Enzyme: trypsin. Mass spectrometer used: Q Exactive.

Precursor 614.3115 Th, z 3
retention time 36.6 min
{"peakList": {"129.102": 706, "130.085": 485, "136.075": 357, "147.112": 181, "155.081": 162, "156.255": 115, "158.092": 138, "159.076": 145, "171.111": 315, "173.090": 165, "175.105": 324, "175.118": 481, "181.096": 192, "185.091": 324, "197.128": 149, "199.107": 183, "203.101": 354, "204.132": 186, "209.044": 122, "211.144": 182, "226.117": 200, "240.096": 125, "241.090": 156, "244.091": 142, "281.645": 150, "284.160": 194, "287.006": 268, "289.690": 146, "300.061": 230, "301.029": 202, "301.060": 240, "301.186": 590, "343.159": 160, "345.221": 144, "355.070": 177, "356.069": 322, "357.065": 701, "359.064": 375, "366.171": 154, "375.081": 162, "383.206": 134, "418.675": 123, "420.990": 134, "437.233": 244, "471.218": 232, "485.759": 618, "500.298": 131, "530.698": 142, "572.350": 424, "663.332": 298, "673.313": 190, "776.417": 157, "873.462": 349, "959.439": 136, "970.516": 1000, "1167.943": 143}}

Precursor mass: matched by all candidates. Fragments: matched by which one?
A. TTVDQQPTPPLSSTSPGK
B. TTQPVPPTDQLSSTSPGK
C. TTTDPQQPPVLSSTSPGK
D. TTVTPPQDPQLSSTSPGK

Candidate A: TTVDQQPTPPLSSTSPGK. In terms of matched b and y ions, the counts are 11 for A, 6 for B, 6 for C and 6 for D.

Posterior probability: 99%
Fragment ions:
129.102	y1-H2O
130.085	y1-NH3
147.112	y1
175.105	a2
185.091	b2-H2O
203.101	b2
204.132	y2
284.160	b3-H2O
301.186	y3
343.159	int VDQ
437.233	y9 2+
471.218	int VDQQ
485.759	y10 2+
663.332	y7
673.313	b6
776.417	y8
873.462	y9
970.516	y10